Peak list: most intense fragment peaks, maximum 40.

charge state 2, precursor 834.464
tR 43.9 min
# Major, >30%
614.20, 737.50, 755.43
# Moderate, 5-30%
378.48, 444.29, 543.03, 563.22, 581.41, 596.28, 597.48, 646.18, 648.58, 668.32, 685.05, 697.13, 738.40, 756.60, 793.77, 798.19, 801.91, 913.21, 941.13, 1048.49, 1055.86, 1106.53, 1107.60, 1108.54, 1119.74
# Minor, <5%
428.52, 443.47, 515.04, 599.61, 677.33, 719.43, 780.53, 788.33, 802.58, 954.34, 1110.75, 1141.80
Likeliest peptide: (+57.02)-ISDAVAALDPVDLRR - 60%; or ISD(+57.02)AVAALDPVDLRR - 10%
Fragment assignments for the first candidate:
* 444.29 = y3
* 515.04 = a5
* 543.03 = b5
* 563.22 = y10++
* 596.28 = b6-H2O
* 614.20 = b6
* 648.58 = y12++
* 685.05 = b7
* 755.43 = y6
* 756.60 = y6 isotope
* 798.19 = b8
* 913.21 = b9
* 1108.54 = y10-NH3

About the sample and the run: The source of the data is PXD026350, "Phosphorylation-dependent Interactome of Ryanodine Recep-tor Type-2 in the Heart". The sample material stems from Mus musculus. Sample conditions: material: heart ventricle lysate. The proteins underwent trypsin digestion. Spectra from LTQ Orbitrap Discovery, fragmentation method CID. Expect fragment mass errors of up to 0.5 m/z.